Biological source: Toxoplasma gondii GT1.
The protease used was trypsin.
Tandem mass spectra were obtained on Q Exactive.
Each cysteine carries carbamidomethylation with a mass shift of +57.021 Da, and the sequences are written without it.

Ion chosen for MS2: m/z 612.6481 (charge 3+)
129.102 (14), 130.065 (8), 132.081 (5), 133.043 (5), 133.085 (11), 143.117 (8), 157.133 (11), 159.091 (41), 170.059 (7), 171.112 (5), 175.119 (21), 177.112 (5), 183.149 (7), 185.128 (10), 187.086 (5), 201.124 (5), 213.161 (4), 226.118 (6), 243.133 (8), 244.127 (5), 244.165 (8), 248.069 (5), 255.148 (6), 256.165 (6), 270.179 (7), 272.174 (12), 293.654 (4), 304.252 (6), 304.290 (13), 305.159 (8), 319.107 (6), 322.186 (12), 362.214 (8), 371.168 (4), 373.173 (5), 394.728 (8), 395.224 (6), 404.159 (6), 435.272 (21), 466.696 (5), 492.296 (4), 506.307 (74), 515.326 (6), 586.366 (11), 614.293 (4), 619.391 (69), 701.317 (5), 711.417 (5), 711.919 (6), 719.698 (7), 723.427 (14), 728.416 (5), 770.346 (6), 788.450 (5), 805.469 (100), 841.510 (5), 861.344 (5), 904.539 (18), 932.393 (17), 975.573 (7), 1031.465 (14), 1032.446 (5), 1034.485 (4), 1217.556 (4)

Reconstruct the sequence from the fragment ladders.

Precursor m/z 612.6481 at 3+ works out to 1834.922 Da neutral mass.

y fragments, read from the C-terminus, starting with one water and one proton (19.018):
y1 175.119: +156.101 = R
y2 322.186: +147.067 = F
y3 435.272: +113.086 = L/I
y4 506.307: +71.035 = A
y5 619.391: +113.084 = L/I
y6 805.469: +186.078 = W
y7 904.539: +99.070 = V
y8 975.573: +71.034 = A
Last y ion to MH+: 860.36 = a stretch of undetermined residues

b ions in order from the N-terminus, measured from a proton (1.007):
b2 244.127: +243.120 = a gap that fits D + K, or G + W, or R + S (order open)
b3 404.159: +160.032 = C(+57.02)
b5 614.293: +210.134 = a gap that fits L/I + P (order open)
b6 701.317: +87.024 = S
b7 861.344: +160.027 = C(+57.02)
b8 932.393: +71.049 = A
b9 1031.465: +99.072 = V
b10 1217.556: +186.091 = W

Sequence with mass gaps: {243.120}C{210.134}SCAVWLALFR. Mass does not tell L from I, so L stands for either.

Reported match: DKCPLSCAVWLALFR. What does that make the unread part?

The gap of 243.120 is DK, calculated 243.122.
The gap of 210.134 is PL, calculated 210.137.
Calculated mass 1834.922 Da; observed 1834.922 Da.

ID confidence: 0.98
Fragment ions: 133.04 = imm(C(cam)), 143.12 = AV-CO internal, 157.13 = LA-CO internal, 159.09 = imm(W), 171.11 = AV internal, 175.12 = y1, 185.13 = LA internal, 201.12 = LS internal, 226.12 = b2-H2O, 244.13 = b2, 248.07 = SC internal, 305.16 = y2-NH3, 319.11 = SCA internal, 322.19 = y2, 394.73 = y6-NH3 2+, 404.16 = b3, 435.27 = y3, 466.70 = b8 2+, 506.31 = y4, 614.29 = b5, 619.39 = y5, 701.32 = b6, 788.45 = y6-NH3, 805.47 = y6, 861.34 = b7, 904.54 = y7, 932.39 = b8, 975.57 = y8, 1031.47 = b9, 1217.56 = b10